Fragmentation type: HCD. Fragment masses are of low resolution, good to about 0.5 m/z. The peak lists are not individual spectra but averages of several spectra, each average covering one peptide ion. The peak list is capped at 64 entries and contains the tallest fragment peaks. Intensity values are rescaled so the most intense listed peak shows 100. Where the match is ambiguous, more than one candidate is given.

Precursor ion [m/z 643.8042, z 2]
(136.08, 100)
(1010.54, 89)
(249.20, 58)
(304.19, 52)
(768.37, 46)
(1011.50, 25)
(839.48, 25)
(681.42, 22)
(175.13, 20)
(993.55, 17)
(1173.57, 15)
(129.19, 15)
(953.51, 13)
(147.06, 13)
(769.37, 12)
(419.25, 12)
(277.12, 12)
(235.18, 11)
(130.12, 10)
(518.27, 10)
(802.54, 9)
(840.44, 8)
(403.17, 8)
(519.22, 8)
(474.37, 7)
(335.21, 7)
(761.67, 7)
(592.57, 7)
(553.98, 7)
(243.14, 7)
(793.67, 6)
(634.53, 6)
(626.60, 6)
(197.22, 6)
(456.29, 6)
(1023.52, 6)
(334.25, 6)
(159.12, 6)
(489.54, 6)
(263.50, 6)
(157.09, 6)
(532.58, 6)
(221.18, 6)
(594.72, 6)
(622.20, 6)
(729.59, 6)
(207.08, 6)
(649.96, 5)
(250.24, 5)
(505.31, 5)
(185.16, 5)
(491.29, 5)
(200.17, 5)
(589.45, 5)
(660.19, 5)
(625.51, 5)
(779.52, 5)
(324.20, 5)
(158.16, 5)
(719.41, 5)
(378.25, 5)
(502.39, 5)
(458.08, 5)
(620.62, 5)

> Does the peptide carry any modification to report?
No modification to report.

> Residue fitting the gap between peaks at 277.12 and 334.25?
The peaks are 57.13 apart, matching glycine (G) with residue mass 57.02.

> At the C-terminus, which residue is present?
It is arginine (R).

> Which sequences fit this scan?
  LYGNASYVDER: very high

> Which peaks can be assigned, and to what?
136.08 immonium Y; 1010.54 y9; 249.20 a2; 304.19 y2; 768.37 y6; 1011.50 y9 isotope; 839.48 y7; 681.42 y5; 175.13 y1; 993.55 y9-NH3; 1173.57 y10; 953.51 y8; 419.25 y3; 277.12 b2; 518.27 y4; 840.44 y7 isotope; 334.25 b3; 157.09 y1-H2O; 491.29 a5; 502.39 b5-NH3